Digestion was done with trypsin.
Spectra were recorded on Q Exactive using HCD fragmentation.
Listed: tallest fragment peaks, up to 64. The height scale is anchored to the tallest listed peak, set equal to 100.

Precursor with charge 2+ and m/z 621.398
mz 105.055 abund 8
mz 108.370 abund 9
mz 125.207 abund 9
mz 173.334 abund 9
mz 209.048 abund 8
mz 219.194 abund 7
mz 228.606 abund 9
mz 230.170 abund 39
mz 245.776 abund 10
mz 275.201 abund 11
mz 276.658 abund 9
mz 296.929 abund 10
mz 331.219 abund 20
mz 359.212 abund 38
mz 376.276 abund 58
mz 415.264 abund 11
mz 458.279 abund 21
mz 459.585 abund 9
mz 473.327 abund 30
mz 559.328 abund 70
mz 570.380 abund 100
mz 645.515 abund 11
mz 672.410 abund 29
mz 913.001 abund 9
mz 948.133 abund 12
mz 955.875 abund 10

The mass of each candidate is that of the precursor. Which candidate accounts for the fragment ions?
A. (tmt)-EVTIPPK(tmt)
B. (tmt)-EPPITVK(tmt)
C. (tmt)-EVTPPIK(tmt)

Chosen: A ((tmt)-EVTIPPK(tmt)).

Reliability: 0.99
Ion assignments: {"cleaved tag": 230.170, "a1": 331.219, "b1": 359.212, "y1": 376.276, "b2": 458.279, "y2": 473.327, "b3": 559.328, "y3": 570.380, "b4": 672.410}